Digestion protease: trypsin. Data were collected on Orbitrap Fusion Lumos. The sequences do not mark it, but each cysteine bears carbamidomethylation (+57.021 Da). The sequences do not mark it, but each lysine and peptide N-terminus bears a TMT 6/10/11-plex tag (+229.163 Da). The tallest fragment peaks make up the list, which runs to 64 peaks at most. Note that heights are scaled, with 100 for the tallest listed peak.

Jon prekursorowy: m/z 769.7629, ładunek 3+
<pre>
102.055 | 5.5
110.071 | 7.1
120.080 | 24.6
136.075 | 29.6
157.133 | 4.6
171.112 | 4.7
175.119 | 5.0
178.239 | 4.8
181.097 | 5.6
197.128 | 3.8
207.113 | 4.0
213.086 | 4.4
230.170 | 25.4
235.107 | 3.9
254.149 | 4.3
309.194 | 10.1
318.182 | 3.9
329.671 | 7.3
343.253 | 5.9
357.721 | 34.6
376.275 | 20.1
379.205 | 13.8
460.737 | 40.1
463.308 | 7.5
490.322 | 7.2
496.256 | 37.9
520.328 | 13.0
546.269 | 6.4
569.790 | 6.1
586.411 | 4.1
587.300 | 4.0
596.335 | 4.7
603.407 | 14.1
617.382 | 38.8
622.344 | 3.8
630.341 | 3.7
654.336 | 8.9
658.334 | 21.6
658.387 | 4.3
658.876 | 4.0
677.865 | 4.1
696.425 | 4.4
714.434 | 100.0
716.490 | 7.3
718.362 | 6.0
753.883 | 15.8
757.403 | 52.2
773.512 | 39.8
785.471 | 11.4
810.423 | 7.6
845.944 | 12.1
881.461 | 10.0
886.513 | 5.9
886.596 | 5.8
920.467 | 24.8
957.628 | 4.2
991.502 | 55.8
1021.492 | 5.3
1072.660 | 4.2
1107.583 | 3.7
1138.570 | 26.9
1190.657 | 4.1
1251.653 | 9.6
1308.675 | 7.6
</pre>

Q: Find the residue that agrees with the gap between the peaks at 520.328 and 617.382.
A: Subtraction gives 97.054, which matches the residue mass of proline (P) (97.053).

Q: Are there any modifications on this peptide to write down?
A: None to report.

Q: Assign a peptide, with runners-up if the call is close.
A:
- ENNAVYAFLGLTAPPGSK (prob. 99%)

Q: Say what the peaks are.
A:
m/z 714.434: y(5)
m/z 991.502: b(7)
m/z 757.403: b(5)
m/z 617.382: y(4)
m/z 357.721: y(5) 2+
m/z 136.075: Y immonium
m/z 1138.570: b(8)
m/z 230.170: whole tag
m/z 920.467: b(6)
m/z 120.080: F immonium
m/z 658.334: b(4)
m/z 376.275: y(1)
m/z 520.328: y(3)
m/z 785.471: y(6)
m/z 309.194: y(4) 2+
m/z 1251.653: b(9)
m/z 1308.675: b(10)
m/z 463.308: y(2)
m/z 886.513: y(7)
m/z 102.055: E immonium
m/z 171.112: int. AV
m/z 696.425: y(5)-H2O
m/z 207.113: int. YA-CO
m/z 587.300: b(3)
m/z 235.107: int. YA
m/z 318.182: int. FLG
m/z 630.341: a(4)

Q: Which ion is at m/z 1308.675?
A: The identity of the m/z 1308.675 peak is b(10): the first 10 residues (ENNAVYAFLG), charge 1+.

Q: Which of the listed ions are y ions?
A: y1, y2, y3, y4, y5, y6 and y7.

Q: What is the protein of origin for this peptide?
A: SH3 domain-binding glutamic acid-rich-like protein 1 (SH3BGRL, A0ABI7VRT6), residues 87 to 104.